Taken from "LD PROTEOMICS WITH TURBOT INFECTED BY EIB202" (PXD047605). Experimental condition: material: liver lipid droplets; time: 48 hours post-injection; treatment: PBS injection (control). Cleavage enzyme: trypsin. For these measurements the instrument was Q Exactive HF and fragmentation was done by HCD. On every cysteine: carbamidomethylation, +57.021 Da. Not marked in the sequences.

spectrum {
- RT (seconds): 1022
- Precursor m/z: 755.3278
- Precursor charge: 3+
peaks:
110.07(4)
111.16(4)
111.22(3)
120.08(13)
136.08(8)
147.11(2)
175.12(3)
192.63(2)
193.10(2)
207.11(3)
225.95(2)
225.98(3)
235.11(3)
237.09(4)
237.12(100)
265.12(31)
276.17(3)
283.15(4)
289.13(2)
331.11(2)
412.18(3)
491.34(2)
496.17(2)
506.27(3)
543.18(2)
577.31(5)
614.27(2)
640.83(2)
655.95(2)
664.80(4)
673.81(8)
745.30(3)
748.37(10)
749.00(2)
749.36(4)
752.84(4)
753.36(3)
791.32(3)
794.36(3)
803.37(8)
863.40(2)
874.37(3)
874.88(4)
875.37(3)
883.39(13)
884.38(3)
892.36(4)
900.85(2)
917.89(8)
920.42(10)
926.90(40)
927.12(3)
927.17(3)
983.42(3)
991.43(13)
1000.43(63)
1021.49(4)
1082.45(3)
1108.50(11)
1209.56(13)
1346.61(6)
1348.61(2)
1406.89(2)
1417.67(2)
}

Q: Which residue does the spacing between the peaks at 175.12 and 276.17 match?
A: Delta = 101.05; match: threonine (T) (residue mass 101.05).

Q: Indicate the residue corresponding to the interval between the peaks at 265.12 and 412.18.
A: With a residue mass of 147.07, phenylalanine (F) matches the gap of 147.06.

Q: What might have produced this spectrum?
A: TYFSCTSAHTSTGDGNAMVTR [99%]

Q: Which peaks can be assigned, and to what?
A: 110.07 = imm. H; 120.08 = imm. F; 136.08 = imm. Y; 175.12 = y1+; 207.11 = internal FS-CO; 235.11 = internal FS; 237.12 = a2+; 265.12 = b2+; 276.17 = y2+; 412.18 = b3+; 506.27 = y4+; 577.31 = y5+; 664.80 = y13-H2O++; 673.81 = y13++; 748.37 = y7+; 752.84 = y15++; 794.36 = y16-H2O++; 803.37 = y16++; 863.40 = y8+; 874.37 = y17-H2O++; 874.88 = y17-NH3++; 883.39 = y17++; 917.89 = y18-H2O++; 920.42 = y9+; 926.90 = y18++; 991.43 = y19-H2O++; 1000.43 = y19++; 1021.49 = y10+; 1108.50 = y11+; 1209.56 = y12+; 1346.61 = y13+; 1417.67 = y14+